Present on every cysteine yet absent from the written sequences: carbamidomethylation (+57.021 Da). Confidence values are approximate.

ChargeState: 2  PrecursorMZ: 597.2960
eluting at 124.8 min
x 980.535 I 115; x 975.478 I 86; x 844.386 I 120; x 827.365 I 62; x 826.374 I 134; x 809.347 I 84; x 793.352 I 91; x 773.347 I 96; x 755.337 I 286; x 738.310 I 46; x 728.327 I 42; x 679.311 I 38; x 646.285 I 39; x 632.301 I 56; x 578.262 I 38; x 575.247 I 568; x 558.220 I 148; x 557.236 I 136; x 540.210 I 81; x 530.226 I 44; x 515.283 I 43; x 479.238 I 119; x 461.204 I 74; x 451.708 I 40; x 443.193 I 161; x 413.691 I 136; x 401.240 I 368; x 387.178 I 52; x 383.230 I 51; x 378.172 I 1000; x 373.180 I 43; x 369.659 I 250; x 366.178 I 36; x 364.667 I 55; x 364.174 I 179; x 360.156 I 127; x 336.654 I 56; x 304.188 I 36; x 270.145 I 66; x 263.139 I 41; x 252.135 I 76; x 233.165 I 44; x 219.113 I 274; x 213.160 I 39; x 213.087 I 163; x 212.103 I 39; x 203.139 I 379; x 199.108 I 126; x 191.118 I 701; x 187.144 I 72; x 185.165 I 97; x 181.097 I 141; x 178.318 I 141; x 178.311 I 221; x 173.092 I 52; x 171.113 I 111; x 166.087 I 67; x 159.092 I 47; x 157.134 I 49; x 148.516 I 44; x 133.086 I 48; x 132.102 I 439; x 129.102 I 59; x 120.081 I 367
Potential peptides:
* AFPDFTNPTAL (confident)
Modifications: none
Share of listed intensity explained: 42%
Source protein: Lysosomal alpha-glucosidase (GAA, P10253)
Organism: Homo sapiens
Measured neutral mass: 1192.577 Da
Order not fixed by the main ion series: A1-F2, P3-F5
Fragment matches:
132.10: y1
203.14: y2
304.19: y3
401.24: y4
515.28: y5
975.48: y9
219.11: b2
578.26: b5
679.31: b6
793.35: b7
383.23: y4-H2O
191.12: a2
252.14: PTA-H2O internal
270.15: PTA internal
360.16: FPD internal
461.20: PDFT internal
575.25: PDFTN internal
120.08: imm. F

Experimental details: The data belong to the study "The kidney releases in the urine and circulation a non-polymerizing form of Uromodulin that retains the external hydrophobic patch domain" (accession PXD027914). The material is from Homo sapiens. Enzyme: chymotrypsin. The method of fragmentation was HCD.